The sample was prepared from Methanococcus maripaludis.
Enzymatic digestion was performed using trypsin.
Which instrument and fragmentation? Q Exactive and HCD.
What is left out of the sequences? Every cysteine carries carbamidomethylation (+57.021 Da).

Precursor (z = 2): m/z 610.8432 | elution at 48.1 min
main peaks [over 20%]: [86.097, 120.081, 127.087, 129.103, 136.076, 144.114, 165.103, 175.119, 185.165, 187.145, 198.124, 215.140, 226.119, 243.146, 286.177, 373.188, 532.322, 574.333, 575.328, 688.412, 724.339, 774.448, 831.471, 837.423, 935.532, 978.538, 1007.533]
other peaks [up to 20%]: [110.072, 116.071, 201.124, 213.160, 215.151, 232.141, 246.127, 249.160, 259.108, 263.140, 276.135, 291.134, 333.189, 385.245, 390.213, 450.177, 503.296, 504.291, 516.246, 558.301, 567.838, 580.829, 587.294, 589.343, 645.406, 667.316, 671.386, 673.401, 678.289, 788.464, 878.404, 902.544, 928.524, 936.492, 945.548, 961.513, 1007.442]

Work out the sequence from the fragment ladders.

The neutral mass is 1219.672 Da for the 2+ precursor at m/z 610.8432.

Series: y; read from: C-terminus; start: water plus a proton (19.018):
y1 175.119: +156.101 = R
y3 390.213: +215.094 = a mass that would fit N + T, or Q + S
y4 503.296: +113.083 = L/I
y5 574.333: +71.037 = A
y6 673.401: +99.068 = V
y7 774.448: +101.047 = T
y8 945.548: +171.100 = K(+43.01)
Subtracting the last y ion from MH+: 275.13 = a mass that would fit F + Q, or K + M(+15.99)

For the b series, read from the N-terminus and start from a proton (1.007):
b2 276.135: +275.128 = a mass that would fit F + Q, or K + M(+15.99)
b? 831.471: +555.336 = a stretch that the mass alone does not identify
Between the last b ion and the whole peptide (MH+ - H2O): 371.20 = a stretch that the mass alone does not identify

Reading, N- to C-terminus: [gap 275.128]K(+43.01)TVAL[gap 215.094]R (unresolved stretches are given as masses). L is written for L/I.

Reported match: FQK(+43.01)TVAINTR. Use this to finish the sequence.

FQ accounts for the 275.128 gap (calc. 275.127).
NT accounts for the 215.094 gap (calc. 215.091).
Whole peptide: calculated 1219.667 Da, measured 1219.672.

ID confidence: 90%
Peak annotations:
* 120.081 = Imm-F
* 86.097 = Imm-L/I
* 175.119 = y1
* 774.448 = y7
* 373.188 = y3-NH3
* 831.471 = b7
* 574.333 = y5
* 276.135 = b2
* 390.213 = y3
* 673.401 = y6
* 928.524 = y8-NH3
* 945.548 = y8
* 503.296 = y4
* 385.245 = int(TVAI)
* 259.108 = b2-NH3